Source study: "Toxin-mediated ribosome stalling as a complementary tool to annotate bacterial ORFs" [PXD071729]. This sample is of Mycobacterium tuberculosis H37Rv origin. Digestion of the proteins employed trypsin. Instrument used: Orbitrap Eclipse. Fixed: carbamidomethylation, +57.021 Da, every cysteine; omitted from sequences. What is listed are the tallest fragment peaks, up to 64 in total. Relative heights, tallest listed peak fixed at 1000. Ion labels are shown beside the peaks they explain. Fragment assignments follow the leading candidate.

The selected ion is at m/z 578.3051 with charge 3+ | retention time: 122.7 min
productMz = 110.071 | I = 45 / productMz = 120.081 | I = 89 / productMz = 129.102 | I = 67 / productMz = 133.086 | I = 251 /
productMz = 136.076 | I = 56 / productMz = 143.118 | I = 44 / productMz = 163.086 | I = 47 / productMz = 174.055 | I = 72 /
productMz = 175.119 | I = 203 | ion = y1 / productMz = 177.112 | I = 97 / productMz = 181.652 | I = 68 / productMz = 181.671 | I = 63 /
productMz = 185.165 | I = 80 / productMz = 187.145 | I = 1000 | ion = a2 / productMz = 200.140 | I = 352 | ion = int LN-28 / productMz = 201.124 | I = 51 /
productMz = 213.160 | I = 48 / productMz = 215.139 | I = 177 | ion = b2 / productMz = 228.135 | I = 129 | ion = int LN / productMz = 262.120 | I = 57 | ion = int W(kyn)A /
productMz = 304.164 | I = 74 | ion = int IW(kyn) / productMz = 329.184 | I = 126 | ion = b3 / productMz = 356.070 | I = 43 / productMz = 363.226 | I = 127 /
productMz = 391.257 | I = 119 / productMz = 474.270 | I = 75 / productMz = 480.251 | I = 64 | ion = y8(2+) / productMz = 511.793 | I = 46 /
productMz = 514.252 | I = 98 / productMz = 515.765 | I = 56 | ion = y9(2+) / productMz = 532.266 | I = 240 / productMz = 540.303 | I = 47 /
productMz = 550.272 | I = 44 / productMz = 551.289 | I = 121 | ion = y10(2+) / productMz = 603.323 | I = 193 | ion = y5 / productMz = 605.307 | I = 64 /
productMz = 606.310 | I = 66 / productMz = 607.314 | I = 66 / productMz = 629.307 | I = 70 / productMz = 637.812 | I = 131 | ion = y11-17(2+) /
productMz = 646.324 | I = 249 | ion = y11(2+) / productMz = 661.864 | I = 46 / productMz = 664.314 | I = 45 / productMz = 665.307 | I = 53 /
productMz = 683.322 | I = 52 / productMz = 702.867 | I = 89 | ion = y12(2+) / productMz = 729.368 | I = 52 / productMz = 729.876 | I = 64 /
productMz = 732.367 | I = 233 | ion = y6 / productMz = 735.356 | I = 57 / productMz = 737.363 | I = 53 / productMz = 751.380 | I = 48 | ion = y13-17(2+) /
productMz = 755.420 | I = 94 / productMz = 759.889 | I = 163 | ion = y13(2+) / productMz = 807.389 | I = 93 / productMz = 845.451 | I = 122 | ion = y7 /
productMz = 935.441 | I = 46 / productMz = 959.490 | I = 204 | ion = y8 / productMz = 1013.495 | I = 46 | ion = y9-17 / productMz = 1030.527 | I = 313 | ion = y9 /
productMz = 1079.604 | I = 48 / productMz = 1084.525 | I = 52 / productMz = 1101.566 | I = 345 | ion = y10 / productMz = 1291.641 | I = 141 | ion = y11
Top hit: TLNIW(kyn)AANLEANKDR (strong)
Formula: C74H121N23O25 | Explained intensity: 61% | Backbone bonds with an ion: 10 of 14 | Protein match: S-adenosylmethionine-dependent methyltransferase UmaA (umaA, Q6MX39) | Protein positions: 234-248 | Residues the ladder does not order: T1-L2, A11-D14